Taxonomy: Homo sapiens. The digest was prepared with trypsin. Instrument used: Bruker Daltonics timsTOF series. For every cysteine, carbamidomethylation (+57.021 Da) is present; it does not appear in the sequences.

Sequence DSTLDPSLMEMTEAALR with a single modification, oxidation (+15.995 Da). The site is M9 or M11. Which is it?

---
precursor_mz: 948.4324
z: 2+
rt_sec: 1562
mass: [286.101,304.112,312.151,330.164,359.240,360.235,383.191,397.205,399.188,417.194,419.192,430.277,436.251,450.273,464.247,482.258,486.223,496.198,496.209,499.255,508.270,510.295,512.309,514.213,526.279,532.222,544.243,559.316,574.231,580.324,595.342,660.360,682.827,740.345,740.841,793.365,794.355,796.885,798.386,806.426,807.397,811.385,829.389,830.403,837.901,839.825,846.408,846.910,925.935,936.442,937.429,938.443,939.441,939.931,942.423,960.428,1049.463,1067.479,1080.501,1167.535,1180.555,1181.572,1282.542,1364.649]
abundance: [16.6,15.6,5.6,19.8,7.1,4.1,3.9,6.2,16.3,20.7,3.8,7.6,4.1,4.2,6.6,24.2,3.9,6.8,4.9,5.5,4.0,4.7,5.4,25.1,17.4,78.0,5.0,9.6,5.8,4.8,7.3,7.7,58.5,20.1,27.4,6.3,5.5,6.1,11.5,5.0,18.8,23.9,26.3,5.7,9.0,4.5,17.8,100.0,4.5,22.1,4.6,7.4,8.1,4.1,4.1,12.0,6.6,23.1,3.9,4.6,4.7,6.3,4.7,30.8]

y7 at 807.397, y8 at 936.442 and b9 at 960.428 will fit M11 but will not fit M9. The modification is on M11: DSTLDPSLMEM[Oxidation]TEAALR.

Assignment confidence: 99%
Peak identities: 286.101 -> b3-H2O, 304.112 -> b3, 312.151 -> internal TLD-H2O, 330.164 -> internal TLD, 359.240 -> y3, 399.188 -> b4-H2O, 417.194 -> b4, 430.277 -> y4, 514.213 -> b5-H2O, 532.222 -> b5, 559.316 -> y5, 660.360 -> y6, 682.827 -> y12(2+), 740.345 -> y13(2+), 740.841 -> y13(2+) isotope, 796.885 -> y14(2+), 807.397 -> y7, 811.385 -> b8-H2O, 829.389 -> b8, 936.442 -> y8, 939.931 -> prec-NH3(2+), 942.423 -> b9-H2O, 960.428 -> b9, 1049.463 -> y9-H2O, 1067.479 -> y9, 1180.555 -> y10, 1364.649 -> y12